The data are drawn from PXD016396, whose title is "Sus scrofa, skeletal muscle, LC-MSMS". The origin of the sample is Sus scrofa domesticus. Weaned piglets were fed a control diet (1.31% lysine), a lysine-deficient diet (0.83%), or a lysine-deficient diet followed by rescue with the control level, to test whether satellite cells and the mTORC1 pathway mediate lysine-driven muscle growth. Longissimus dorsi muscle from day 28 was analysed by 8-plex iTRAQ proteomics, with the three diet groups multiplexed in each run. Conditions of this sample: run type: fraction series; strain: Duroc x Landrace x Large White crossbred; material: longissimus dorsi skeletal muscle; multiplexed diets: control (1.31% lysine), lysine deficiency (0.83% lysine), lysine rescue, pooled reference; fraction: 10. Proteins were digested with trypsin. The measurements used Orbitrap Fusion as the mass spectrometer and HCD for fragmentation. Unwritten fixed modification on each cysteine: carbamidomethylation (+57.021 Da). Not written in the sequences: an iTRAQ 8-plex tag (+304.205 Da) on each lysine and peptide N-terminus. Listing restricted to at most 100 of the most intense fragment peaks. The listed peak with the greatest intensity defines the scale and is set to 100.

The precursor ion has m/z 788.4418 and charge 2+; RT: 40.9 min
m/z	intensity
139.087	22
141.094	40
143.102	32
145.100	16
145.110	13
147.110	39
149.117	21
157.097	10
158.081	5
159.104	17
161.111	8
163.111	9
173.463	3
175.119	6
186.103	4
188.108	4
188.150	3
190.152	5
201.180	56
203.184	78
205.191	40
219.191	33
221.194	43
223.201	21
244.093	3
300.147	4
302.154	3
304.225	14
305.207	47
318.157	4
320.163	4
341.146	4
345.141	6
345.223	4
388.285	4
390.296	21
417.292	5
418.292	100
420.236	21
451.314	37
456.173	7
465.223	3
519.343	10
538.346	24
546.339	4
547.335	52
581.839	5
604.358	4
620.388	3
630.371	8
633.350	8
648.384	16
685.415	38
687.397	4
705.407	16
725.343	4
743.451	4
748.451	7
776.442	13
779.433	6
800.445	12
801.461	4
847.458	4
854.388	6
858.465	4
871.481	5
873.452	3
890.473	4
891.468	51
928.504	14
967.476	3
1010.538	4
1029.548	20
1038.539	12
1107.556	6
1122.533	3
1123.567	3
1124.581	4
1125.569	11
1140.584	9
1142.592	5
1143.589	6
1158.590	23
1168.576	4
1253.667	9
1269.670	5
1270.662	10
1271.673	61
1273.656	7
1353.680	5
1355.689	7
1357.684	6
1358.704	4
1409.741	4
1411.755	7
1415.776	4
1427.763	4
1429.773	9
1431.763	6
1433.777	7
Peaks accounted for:
y1: 451.314
y2: 538.346
y3: 685.415
y4: 800.445
y5: 871.481
y6: 928.504
y7: 1029.548
y8: 1158.590
b1: 418.292
b2: 547.335
b3: 648.384
b4: 705.407
b5: 776.442
b6: 891.468
b7: 1038.539
b8: 1125.569
y8-H2O: 1140.584
b3-H2O: 630.371
b4-H2O: 687.397
b6-H2O: 873.452
b8-H2O: 1107.556
a1: 390.296
a2: 519.343
a3: 620.388
a5: 748.451
a7: 1010.538
precursor-H2O^2+: 779.433
int. GAD: 244.093
int. TGAD: 345.141
Suggested sequence: IETGADFSK - firm
Modified residues: only the fixed ones
Formula: C56[13C]14H114N16[15N]2O22
Error: -4.8 ppm
Intensity explained: 38%
Bond coverage: 8 of 8
Precursor neutral mass: 1574.869 Da
Residues whose order the peaks leave open: none